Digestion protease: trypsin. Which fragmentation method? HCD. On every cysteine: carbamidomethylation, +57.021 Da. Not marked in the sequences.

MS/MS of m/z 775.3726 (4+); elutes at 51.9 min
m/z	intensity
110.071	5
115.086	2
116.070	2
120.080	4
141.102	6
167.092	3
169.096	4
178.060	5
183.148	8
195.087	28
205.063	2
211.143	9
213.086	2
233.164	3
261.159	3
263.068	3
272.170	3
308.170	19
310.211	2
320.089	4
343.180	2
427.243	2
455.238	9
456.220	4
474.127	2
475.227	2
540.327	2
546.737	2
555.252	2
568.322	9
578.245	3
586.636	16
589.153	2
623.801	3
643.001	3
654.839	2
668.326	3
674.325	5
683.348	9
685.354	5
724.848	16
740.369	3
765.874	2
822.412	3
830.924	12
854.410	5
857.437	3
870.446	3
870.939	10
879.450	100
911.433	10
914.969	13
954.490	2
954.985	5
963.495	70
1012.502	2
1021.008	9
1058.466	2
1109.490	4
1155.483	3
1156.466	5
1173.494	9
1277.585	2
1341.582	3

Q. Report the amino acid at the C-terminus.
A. Arginine [R].

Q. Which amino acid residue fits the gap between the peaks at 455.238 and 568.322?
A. The distance between the peaks is 113.084, which fits the residue mass of leucine or isoleucine (L/I), 113.084.

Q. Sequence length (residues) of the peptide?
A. A total of 27 residues.

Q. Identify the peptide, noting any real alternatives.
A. GHIFLDGNGM[+15.9949]DPAPLVTTHTWHPCRPR
Est. probability: 0.99

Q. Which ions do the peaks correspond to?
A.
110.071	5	imm H
115.086	2	unassigned
116.070	2	unassigned
120.080	4	imm F
141.102	6	int. PA-28
167.092	3	a2
169.096	4	int. PA
178.060	5	unassigned
183.148	8	int. PL-28
195.087	28	b2
205.063	2	int. GM[+15.9949]
211.143	9	int. PL
213.086	2	int. DP
233.164	3	int. IF-28
261.159	3	int. IF
263.068	3	int. M[+15.9949]D
272.170	3	y2
308.170	19	b3
310.211	2	int. PLV
320.089	4	int. GM[+15.9949]D
343.180	2	y5^2
427.243	2	a4
455.238	9	b4
456.220	4	b9^2
474.127	2	unassigned
475.227	2	unassigned
540.327	2	a5
546.737	2	unassigned
555.252	2	unassigned
568.322	9	b5
578.245	3	b11-18^2
586.636	16	y14^3
589.153	2	unassigned
623.801	3	y9^2
643.001	3	unassigned
654.839	2	unassigned
668.326	3	y5-17
674.325	5	y10^2
683.348	9	b6
685.354	5	y5
724.848	16	y11^2
740.369	3	b7
765.874	2	y12-17^2
822.412	3	y6
830.924	12	y13^2
854.410	5	b8
857.437	3	unassigned
870.446	3	y14-18^2
870.939	10	y14-17^2
879.450	100	y14^2
911.433	10	b9
914.969	13	y15^2
954.490	2	y16-18^2
954.985	5	y16-17^2
963.495	70	y16^2
1012.502	2	y17-17^2
1021.008	9	y17^2
1058.466	2	b10
1109.490	4	b11-64
1155.483	3	b11-18
1156.466	5	b11-17
1173.494	9	b11
1277.585	2	b13-64
1341.582	3	b13

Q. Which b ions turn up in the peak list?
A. b2, b3, b4, b5, b6, b7, b8, b9, b10, b11 and b13.